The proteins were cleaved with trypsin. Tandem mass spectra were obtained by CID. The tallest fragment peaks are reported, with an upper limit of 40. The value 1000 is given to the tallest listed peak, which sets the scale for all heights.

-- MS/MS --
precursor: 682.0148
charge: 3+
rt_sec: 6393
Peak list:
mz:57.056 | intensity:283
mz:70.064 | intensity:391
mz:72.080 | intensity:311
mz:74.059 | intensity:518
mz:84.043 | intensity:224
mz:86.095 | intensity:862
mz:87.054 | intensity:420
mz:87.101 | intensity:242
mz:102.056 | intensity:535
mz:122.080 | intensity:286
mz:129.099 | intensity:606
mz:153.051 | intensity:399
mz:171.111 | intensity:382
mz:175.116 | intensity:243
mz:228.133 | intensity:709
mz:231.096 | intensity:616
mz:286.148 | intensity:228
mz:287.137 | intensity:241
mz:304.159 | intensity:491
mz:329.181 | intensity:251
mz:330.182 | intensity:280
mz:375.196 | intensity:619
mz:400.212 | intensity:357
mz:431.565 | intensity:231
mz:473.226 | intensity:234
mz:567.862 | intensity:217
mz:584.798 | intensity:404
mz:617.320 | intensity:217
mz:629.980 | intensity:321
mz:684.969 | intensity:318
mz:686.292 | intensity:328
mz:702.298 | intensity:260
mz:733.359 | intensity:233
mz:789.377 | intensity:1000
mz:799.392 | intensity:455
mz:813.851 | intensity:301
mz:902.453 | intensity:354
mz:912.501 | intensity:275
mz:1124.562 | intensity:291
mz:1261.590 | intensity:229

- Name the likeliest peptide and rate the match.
  GVAVTELLETELGDELAER, probability 0.90

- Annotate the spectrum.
  y1 (175.116), y2 (304.159), y3 (375.196), y5 (617.320), y7 (789.377), y8 (902.453), y11 (1261.590), b3 (228.133), b9 (912.501), y2-H2O (286.148), y2-NH3 (287.137), b11-H2O (1124.562), a2 (129.099), internal VA (171.111), internal TE (231.096), Imm-V (72.080), Imm-T (74.059), Imm-E-H2O (84.043), Imm-L/I (86.095), Imm-E (102.056)

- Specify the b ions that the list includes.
  b3 and b9.

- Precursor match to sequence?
  The calculated m/z is 682.0197, so the error is -7.1 ppm.

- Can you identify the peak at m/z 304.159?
  That peak, m/z 304.159, is y2: the last 2 residues (ER), charge 1+.

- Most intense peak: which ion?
  m/z 789.377 is labelled y7, which refers to the last 7 residues (GDELAER), charge 1+.